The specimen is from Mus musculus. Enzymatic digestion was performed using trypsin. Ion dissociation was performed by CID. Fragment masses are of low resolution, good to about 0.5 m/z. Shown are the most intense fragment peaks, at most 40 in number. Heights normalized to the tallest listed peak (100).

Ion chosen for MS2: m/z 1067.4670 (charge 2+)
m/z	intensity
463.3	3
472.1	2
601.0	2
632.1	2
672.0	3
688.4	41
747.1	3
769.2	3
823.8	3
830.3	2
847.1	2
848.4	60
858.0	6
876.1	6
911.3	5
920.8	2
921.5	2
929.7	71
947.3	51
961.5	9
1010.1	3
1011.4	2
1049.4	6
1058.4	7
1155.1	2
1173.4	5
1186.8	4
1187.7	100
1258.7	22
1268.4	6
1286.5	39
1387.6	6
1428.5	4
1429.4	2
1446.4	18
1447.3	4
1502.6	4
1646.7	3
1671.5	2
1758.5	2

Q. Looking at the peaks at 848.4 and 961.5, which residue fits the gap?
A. They sit 113.1 apart, and that matches leucine or isoleucine (L/I) (residue mass 113.1).

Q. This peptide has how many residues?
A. The peptide is 17 residues long.

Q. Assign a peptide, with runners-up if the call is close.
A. DC[+57.0215]PDGSDEAPEIC[+57.0215]PQSK[+229.1629]
Certainty: almost certain
Other candidates: n/a

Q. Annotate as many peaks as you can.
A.
- 463.3: y2
- 688.4: y4
- 848.4: y5
- 961.5: y6
- 1187.7: y8
- 1258.7: y9
- 1387.6: y10
- 1502.6: y11
- 1646.7: y13
- 823.8: y13(2+)
- 929.7: y15(2+)
- 1010.1: y16(2+)
- 632.1: b6
- 747.1: b7
- 876.1: b8
- 947.3: b9
- 1173.4: b11
- 1286.5: b12
- 1446.4: b13
- 1758.5: b16
- 1268.4: b12-H2O
- 1428.5: b13-H2O
- 1058.4: parent-H2O(2+)
- 1447.3: b13 isotope

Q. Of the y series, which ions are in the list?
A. y2, y4, y5, y6, y8, y9, y10, y11, y13, y15 and y16.

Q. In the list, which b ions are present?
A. b6, b7, b8, b9, b11, b12, b13 and b16.